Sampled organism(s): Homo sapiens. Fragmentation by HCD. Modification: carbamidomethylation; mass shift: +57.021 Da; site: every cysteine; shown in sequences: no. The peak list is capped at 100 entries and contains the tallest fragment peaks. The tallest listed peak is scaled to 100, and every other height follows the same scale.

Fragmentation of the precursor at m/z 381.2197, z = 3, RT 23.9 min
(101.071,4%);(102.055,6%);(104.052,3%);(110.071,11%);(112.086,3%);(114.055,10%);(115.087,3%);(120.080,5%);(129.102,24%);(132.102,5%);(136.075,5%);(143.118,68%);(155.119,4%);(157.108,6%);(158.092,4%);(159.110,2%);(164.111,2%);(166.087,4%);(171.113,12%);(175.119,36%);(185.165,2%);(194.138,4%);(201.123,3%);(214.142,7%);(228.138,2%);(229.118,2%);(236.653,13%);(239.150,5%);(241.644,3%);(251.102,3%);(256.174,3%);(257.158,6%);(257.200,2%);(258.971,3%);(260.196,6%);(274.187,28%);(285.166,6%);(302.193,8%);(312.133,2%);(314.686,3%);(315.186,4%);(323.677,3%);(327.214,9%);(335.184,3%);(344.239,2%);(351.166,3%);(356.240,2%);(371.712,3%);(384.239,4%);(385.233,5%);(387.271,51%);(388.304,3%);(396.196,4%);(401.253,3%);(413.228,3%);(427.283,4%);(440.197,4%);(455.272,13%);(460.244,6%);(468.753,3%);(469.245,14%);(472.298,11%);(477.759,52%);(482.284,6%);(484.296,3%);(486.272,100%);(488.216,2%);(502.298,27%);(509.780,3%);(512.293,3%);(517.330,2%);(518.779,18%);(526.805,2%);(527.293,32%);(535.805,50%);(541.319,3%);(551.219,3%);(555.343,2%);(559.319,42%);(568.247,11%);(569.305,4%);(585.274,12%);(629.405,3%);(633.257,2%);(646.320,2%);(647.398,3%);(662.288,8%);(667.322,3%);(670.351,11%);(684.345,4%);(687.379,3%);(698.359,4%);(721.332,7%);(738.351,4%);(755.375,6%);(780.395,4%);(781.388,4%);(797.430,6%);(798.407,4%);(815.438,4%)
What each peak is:
  175.119 y1 +R
  274.187 y2 +V
  387.271 y3 +L
  194.138 y3^2
  502.298 y4 +D
  559.319 y5 +G
  687.379 y6 +Q
  815.438 y7 +Q
  486.272 y8^2 +R
  535.805 y9^2 +V
  171.113 b2 +AV
  327.214 b3 +R
  164.111 b3^2
  455.272 b4 +Q
  228.138 b4^2
  755.375 b7 +QGD
  157.108 y1-H2O
  158.092 y1-NH3
  256.174 y2-H2O
  257.158 y2-NH3
  670.351 y6-NH3
  335.184 y6-H2O^2
  797.430 y7-H2O
  798.407 y7-NH3
  477.759 y8-NH3^2
  526.805 y9-H2O^2
  527.293 y9-NH3^2
  738.351 b7-NH3
  143.118 a2
  201.123 int DL-CO
  229.118 int DL
  285.166 int RQ
  413.228 int RQQ
  512.293 int VRQQ
  101.071 imm(Q)
  112.086 imm(R-NH3)
Ranking: {"AVRQQGDLVR": "99%"}
Protein match: Glycine--tRNA ligase (GARS1, P41250)